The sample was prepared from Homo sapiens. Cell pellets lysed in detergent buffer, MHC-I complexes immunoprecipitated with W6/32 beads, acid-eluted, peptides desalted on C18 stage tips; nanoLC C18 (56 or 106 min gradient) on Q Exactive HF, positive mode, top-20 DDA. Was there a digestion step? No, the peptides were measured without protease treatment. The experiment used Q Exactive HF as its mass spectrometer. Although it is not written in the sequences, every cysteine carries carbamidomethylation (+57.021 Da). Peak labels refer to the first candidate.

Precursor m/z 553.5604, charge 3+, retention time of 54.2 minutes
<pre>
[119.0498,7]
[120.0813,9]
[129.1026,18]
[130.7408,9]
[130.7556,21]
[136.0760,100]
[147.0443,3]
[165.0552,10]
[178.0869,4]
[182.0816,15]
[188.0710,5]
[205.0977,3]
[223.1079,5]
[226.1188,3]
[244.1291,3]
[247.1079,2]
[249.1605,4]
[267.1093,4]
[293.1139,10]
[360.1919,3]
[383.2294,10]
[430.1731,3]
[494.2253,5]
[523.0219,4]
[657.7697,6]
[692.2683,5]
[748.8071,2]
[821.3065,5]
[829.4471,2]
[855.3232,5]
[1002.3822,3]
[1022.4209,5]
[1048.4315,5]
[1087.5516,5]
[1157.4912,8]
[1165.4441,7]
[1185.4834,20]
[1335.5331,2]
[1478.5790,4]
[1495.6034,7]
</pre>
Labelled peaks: y1 at 182.0816; y6 at 855.3232; y7 at 1002.3822; y8 at 1165.4441; y11 at 1495.6034; b4 at 494.2253; b8 at 1048.4315; b9 at 1185.4834; y2-H2O at 293.1139; y11-NH3 at 1478.5790; a2 at 223.1079; a9 at 1157.4912; int. DK at 244.1291; int. EH at 267.1093; int. EHY at 430.1731; imm. F at 120.0813; imm. Y at 136.0760
Potential peptides:
1. YSDKYFDEHYEY (very high)
Mods: none; Explained intensity: 61%; Cleavages seen: 7 of 11; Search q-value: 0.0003; Species: Homo sapiens; Residues whose order the peaks leave open: S2-K4, D7-E8, Y10-E11